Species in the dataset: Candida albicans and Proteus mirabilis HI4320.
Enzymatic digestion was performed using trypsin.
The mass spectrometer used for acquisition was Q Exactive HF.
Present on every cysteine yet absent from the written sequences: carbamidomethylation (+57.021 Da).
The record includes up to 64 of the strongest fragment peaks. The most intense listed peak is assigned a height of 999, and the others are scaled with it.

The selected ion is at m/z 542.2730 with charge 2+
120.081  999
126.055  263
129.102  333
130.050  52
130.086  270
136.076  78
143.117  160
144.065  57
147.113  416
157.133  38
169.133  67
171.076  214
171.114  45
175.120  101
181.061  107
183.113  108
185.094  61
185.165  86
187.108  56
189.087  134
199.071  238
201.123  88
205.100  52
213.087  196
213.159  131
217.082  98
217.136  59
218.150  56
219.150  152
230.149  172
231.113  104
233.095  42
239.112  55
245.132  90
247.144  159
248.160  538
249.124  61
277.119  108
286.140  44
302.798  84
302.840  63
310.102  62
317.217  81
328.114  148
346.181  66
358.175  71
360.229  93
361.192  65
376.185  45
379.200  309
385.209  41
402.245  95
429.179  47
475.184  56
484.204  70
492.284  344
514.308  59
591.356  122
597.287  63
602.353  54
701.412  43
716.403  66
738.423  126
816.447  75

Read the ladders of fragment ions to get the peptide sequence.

The precursor is at m/z 542.2730, its charge is 2+, and its neutral mass is 1082.531 Da.

The y ladder begins at 19.018 (water plus a proton) and is read from the C-terminus:
y1 147.113: +128.095 = K
y2 248.160: +101.047 = T
y3 379.200: +131.040 = M
y4 492.284: +113.084 = L/I
y5 591.356: +99.072 = V
y6 738.423: +147.067 = F
Difference between MH+ and the last y ion: 345.12 = residues not identified by this step

Partial sequence: <345.12>FVLMTK. L = Leu or Ile.

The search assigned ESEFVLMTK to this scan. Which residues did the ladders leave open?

345.12 = ESE (calculated 345.117)
Its calculated mass is 1082.532 Da, and the precursor gives 1082.531.

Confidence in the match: very strong, 99%
Explained peaks: 147.11 -> y1 +K, 248.16 -> y2 +T, 379.20 -> y3 +M, 492.28 -> y4 +L, 591.36 -> y5 +V, 738.42 -> y6 +F, 217.08 -> b2 +ES, 129.10 -> y1-H2O, 130.09 -> y1-NH3, 230.15 -> y2-H2O, 361.19 -> y3-H2O, 199.07 -> b2-H2O, 328.11 -> b3-H2O, 475.18 -> b4-H2O, 189.09 -> a2, 185.17 -> internal VL-CO, 205.10 -> internal MT-CO, 213.16 -> internal VL, 217.14 -> internal LM-CO, 219.15 -> internal FV-CO, 233.10 -> internal MT, 245.13 -> internal LM, 247.14 -> internal FV, 249.12 -> internal EF-CO, 277.12 -> internal EF, 346.18 -> internal LMT, 358.18 -> internal EFV-H2O, 360.23 -> internal FVL, 376.19 -> internal EFV, 120.08 -> F immonium